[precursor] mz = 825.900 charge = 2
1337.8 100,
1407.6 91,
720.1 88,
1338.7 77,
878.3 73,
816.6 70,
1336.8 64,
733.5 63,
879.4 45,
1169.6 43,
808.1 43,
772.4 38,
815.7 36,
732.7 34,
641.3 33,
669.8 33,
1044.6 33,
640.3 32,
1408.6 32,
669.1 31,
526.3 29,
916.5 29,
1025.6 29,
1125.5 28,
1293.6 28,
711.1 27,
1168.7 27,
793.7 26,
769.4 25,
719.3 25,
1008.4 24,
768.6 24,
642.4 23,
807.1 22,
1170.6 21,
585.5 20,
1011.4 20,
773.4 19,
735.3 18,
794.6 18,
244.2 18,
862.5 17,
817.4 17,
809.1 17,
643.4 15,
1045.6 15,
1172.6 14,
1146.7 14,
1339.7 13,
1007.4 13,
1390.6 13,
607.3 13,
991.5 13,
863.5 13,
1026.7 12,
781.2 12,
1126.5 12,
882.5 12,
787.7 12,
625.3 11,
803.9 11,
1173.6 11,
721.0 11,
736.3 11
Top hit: AYMLQQFENPANPK
Reliability: 99%
PTMs: none; Explained intensity: 30%; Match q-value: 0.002
Fragment matches: 244.2 = y2, 526.3 = y5, 640.3 = y6, 769.4 = y7, 916.5 = y8, 1044.6 = y9, 1172.6 = y10, 607.3 = b5, 735.3 = b6, 882.5 = b7, 1011.4 = b8, 1125.5 = b9, 1293.6 = b11, 1407.6 = b12, 1390.6 = b12-NH3, 816.6 = parent-H2O^2, 736.3 = b6 M+1, 1045.6 = y9 M+1, 1126.5 = b9 M+1, 1173.6 = y10 M+1, 1408.6 = b12 M+1

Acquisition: Sample source (organism): Ceratopteris richardii. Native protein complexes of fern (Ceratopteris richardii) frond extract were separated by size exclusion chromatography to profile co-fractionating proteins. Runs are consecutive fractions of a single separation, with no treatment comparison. Sample details: run type: fraction series; material: frond extract; extract: native extract, size exclusion chromatography. The digesting enzyme was trypsin. Measurements were performed with Orbitrap Fusion as the instrument. Fragment masses are of low resolution, good to about 0.5 m/z.